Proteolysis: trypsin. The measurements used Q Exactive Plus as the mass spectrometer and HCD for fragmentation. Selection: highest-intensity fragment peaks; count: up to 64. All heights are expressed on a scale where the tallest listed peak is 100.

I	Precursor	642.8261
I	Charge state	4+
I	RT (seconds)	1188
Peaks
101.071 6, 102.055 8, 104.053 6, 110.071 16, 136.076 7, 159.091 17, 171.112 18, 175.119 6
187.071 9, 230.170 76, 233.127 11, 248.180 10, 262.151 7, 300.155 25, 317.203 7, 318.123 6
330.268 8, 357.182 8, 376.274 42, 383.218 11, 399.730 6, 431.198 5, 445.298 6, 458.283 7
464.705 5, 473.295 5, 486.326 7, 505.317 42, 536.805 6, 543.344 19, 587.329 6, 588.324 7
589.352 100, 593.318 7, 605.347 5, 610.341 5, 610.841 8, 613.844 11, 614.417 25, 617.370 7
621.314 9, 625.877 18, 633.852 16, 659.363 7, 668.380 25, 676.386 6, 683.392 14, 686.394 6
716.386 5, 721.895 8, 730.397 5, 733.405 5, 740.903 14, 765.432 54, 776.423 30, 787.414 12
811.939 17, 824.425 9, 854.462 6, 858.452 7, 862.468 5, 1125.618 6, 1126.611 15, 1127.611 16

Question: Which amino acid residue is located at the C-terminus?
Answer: The residue is lysine (K).

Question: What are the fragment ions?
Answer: 376.274 = y1+ +K[+229.1629], 505.317 = y2+ +E, 668.380 = y3+ +Y, 765.432 = y4+ +P, 383.218 = y4++, 625.877 = y6++ +K[+229.1629]Q, 683.392 = y7++ +D, 740.903 = y8++ +D, 776.423 = y9++ +A, 811.939 = y10++ +A, 862.468 = y11++ +T, 171.112 = b2+ +LG, 300.155 = b3+ +E, 431.198 = b4+ +M, 617.370 = y6-NH3++, 101.071 = imm(Q), 102.055 = imm(E), 104.053 = imm(M), 136.076 = imm(Y), 159.091 = imm(W), 230.170 = whole tag

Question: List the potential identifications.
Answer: {"LGEMWNNTAADDK[+229.1629]QPYEK[+229.1629]": "99%"}

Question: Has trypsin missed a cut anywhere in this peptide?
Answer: 1, after K13.

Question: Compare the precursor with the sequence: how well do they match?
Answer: The computed m/z is 642.8256; the error is therefore +0.8 ppm.

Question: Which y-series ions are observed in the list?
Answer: y1, y2, y3, y4, y6, y7, y8, y9, y10 and y11.

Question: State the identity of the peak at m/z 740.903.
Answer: m/z 740.903 represents y8++, namely the last 8 residues (DDKQPYEK), charge 2+.